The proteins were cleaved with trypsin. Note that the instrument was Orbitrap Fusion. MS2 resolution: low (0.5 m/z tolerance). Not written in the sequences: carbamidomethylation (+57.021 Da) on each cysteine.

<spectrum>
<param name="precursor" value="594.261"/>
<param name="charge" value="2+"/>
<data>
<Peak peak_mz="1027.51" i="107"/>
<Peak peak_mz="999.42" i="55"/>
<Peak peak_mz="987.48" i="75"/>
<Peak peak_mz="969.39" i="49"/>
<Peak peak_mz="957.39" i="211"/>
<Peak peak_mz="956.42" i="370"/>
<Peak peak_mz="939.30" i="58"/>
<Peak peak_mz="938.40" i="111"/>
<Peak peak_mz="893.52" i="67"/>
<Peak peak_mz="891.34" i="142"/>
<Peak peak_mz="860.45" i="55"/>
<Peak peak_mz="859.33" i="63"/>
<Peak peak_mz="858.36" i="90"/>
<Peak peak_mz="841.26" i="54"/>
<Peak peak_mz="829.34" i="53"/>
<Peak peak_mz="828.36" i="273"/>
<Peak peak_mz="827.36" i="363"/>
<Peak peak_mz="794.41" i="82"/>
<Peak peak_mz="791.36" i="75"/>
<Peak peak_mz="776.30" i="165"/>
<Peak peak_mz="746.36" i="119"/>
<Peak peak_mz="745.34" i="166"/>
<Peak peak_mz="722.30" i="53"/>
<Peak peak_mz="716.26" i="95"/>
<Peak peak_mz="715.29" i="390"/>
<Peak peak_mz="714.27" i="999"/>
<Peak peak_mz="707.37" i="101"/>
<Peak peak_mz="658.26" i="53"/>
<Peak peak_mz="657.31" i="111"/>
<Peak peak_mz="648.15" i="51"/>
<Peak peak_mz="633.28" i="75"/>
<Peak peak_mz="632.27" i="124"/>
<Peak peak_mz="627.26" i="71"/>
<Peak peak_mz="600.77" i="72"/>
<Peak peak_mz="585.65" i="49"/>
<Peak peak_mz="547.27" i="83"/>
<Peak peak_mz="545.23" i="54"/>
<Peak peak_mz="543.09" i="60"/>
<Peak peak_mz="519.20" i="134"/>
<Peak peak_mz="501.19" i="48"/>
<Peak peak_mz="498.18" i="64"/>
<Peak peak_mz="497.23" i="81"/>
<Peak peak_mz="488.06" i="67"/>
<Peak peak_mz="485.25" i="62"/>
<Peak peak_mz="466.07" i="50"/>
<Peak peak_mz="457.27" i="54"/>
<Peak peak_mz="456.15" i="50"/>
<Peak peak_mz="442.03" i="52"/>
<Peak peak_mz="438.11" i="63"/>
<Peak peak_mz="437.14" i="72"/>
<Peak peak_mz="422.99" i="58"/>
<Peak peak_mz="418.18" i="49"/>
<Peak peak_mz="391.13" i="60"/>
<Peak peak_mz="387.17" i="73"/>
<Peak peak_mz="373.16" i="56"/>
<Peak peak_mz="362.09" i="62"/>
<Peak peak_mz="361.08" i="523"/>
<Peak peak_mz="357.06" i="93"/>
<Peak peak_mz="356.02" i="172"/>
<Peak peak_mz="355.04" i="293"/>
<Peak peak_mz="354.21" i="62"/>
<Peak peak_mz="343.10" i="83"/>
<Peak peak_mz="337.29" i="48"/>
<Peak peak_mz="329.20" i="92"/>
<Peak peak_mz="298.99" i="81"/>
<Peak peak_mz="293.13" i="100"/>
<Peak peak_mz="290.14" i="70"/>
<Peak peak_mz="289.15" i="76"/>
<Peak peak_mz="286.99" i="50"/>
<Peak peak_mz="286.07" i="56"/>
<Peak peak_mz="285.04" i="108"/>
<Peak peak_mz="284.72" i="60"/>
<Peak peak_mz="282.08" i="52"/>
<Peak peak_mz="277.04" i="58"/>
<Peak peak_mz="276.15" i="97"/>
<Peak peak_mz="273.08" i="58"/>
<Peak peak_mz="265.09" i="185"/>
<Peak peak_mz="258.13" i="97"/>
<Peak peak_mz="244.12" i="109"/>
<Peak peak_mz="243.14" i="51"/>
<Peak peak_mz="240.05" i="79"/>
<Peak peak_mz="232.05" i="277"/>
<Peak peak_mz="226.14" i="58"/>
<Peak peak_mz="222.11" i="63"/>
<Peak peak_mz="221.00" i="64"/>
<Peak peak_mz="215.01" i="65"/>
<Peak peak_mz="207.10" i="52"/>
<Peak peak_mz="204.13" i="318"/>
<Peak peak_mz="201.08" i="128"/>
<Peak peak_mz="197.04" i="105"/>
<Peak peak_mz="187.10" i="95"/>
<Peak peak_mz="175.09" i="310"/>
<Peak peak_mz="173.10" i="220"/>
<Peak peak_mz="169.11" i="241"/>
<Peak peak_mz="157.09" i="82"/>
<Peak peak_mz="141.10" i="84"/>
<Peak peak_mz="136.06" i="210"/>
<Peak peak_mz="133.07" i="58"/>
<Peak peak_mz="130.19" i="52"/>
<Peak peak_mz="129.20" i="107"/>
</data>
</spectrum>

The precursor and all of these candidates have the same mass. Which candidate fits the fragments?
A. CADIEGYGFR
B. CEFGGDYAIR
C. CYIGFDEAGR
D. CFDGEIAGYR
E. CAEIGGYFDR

Option E, CAEIGGYFDR. Matched b and y ion counts: 5 for A, 5 for B, 6 for C, 7 for D and 12 for E.

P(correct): 0.99
Labelled peaks: 133.07 is a1+, 136.06 is immonium Y, 157.09 is y1-H2O+, 175.09 is y1+, 204.13 is a2+, 232.05 is b2+, 273.08 is y2-NH3+, 290.14 is y2+, 329.20 is y5++, 343.10 is b3-H2O+, 361.08 is b3+, 362.09 is b3+ 13C, 437.14 is y3+, 456.15 is b4-H2O+, 657.31 is y5+, 658.26 is y5+ 13C, 714.27 is y6+, 715.29 is y6+ 13C, 827.36 is y7+, 938.40 is y8-H2O+, 956.42 is y8+, 957.39 is y8+ 13C, 1027.51 is y9+